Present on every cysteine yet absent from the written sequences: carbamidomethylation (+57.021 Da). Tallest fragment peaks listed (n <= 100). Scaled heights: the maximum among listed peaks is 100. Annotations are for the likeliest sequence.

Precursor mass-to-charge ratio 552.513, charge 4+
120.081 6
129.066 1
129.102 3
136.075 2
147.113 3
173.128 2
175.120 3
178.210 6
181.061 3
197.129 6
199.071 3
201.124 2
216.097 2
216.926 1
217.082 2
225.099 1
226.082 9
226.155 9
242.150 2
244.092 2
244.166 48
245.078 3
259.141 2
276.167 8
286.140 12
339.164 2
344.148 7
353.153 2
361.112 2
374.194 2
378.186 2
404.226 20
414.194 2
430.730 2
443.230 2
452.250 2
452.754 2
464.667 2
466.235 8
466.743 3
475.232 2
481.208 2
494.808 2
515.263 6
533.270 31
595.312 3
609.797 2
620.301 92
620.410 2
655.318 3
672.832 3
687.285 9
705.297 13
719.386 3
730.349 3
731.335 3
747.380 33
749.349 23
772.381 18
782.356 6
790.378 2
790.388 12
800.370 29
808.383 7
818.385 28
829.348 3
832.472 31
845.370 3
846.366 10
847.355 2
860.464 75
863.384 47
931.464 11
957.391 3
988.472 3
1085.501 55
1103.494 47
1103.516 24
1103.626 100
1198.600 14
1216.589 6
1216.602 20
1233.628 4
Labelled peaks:
- y(1) +R, 175.120
- y(2) +T, 276.167
- y(3) +Q, 404.226
- y(4) +E, 533.270
- y(5) +S, 620.301
- y(6) +E, 749.349
- y(7) +N, 863.384
- b(2) +ED, 245.078
- b(3) +V, 344.148
- b(4) +H, 481.208
- b(6) +HS, 705.297
- b(6) 2+, 353.153
- b(7) +I, 818.385
- b(8) +I, 931.464
- b(8) 2+, 466.235
- b(10) +GD, 1103.516
- b(11) +L, 1216.589
- b(12) 2+ +Q, 672.832
- y(2)-NH3, 259.141
- y(4)-H2O, 515.263
- y(6)-H2O, 731.335
- y(7)-H2O, 845.370
- y(7)-NH3, 846.366
- b(6)-H2O, 687.285
- b(7)-H2O, 800.370
- b(10)-H2O, 1085.501
- b(11)-H2O, 1198.600
- a(2), 217.082
- a(7), 790.388
- int SI-CO, 173.128
- int SI, 201.124
- int NE-CO, 216.097
- int HS, 225.099
- int NE-H2O, 226.082
- int LQ, 242.150
- int NE, 244.092
- int IGD, 286.140
- int VHH, 374.194
Suggested sequence: EDVHHSIIGDLQNESEQTR
Match probability: 99%
Alternative assignments: none
Modifications: none
Monoisotopic mass: 2206.0251 Da
Matched intensity: 51%
Backbone bonds with an ion: 15 of 18
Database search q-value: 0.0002
Protein's organism: Trichoplusia ni
Measured neutral mass: 2206.023 Da
Stretches of unproven order: E1-D2, H5-S6, G9-D10

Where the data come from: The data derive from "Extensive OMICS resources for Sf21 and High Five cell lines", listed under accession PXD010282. Species listed for the study: Spodoptera frugiperda and Trichoplusia ni. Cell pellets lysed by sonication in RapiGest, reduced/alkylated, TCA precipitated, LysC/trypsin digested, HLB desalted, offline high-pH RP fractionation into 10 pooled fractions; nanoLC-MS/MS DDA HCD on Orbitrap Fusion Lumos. Digest: trypsin. Fragment m/z values are singly charged equivalents where a charge could be assigned, and as recorded otherwise.